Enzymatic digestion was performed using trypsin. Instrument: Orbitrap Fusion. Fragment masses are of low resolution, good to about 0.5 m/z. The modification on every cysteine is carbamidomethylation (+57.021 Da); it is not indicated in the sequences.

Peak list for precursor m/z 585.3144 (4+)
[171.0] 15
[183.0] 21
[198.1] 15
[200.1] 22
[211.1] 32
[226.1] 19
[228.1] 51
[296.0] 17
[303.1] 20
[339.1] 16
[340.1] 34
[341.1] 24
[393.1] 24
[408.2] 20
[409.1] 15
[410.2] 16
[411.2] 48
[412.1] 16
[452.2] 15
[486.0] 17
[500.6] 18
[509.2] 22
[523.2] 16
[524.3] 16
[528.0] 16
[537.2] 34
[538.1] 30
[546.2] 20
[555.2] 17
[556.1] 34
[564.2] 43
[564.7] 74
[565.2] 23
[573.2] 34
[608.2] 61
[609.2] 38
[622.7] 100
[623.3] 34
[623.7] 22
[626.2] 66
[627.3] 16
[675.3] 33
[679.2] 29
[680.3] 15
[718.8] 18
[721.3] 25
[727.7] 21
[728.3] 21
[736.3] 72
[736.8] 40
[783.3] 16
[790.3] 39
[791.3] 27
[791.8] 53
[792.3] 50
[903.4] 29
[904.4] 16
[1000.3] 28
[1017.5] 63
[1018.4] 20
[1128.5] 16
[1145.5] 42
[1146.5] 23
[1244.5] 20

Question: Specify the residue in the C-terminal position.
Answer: It is lysine (K).

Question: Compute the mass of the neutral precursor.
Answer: (m/z − 1.00728) × 4 = 2337.228 Da.

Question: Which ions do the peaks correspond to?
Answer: b2-18 = 198.1, b3-17 = 296.0, y2 = 303.1, b4-18 = 408.2, y7(2+) = 452.2, y8(2+) = 509.2, b5-18 = 537.2, y4 = 546.2, b5 = 555.2, y9(2+) = 573.2, b6-18 = 608.2, y10(2+) = 622.7, b6 = 626.2, b6 M+1 = 627.3, y5 = 675.3, y11(2+) = 679.2, b13(2+) = 718.8, b7-18 = 721.3, y12(2+) = 736.3, y6 = 790.3, y7 = 903.4, y7 M+1 = 904.4, y8 = 1017.5, y9-17 = 1128.5, y9 = 1145.5, y9 M+1 = 1146.5, y10 = 1244.5

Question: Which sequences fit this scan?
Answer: QSPLEALQNLVQNLDEKDRK (99%)

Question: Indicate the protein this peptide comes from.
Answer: FIST C-domain domain-containing protein (Tery_3390, Q10Z33), residues 244 to 263.